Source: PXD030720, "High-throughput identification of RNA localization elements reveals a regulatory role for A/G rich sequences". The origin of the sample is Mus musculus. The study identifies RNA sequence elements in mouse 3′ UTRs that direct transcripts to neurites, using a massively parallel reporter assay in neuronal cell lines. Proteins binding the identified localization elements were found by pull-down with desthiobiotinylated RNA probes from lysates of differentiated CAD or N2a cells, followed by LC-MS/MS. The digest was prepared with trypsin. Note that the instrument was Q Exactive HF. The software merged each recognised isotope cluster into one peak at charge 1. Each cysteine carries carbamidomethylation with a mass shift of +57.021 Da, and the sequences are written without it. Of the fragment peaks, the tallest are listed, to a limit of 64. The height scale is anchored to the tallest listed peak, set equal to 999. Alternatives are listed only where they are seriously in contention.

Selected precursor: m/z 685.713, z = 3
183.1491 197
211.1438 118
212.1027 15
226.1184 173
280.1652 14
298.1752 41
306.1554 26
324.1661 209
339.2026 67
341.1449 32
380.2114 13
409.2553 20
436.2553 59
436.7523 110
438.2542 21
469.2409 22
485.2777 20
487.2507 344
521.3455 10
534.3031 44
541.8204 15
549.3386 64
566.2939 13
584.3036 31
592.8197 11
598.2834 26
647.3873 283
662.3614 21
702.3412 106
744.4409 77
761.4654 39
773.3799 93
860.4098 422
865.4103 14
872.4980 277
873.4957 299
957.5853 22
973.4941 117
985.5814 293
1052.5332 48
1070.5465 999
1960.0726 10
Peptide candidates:
  SVHIPLPQLPLSASQPNEK: confident, 99%
Modifications: none | Theoretical neutral mass: 2054.1160 Da | Share of listed intensity explained: 96% | Bonds covered: 11 of 18 | Residues whose order the peaks leave open: S1-H3, I4-P5, S14-Q15, P16-K19
Interpreted peaks:
183.1491 197 IP-CO internal
211.1438 118 IP internal
212.1027 15 PN internal
226.1184 173 PQ internal
280.1652 14 PLS-H2O internal
298.1752 41 PLS internal
306.1554 26 b3-H2O
324.1661 209 b3
339.2026 67 LPQ internal
341.1449 32 PNE internal
380.2114 13 ?
409.2553 20 ?
436.2553 59 PLPQ internal
436.7523 110 b8(2+)
438.2542 21 ?
469.2409 22 y4-H2O
485.2777 20 ?
487.2507 344 y4
521.3455 10 ?
534.3031 44 b5
541.8204 15 b10(2+)
549.3386 64 PLPQL internal
566.2939 13 ?
584.3036 31 PLSASQ internal
592.8197 11 ?
598.2834 26 y5-NH3
647.3873 283 b6
662.3614 21 ?
702.3412 106 y6
744.4409 77 b7
761.4654 39 ?
773.3799 93 y7
860.4098 422 y8
865.4103 14 ?
872.4980 277 b8
873.4957 299 b8 iso1
957.5853 22 a9
973.4941 117 y9
985.5814 293 b9
1052.5332 48 y10-H2O
1070.5465 999 y10
1960.0726 10 ?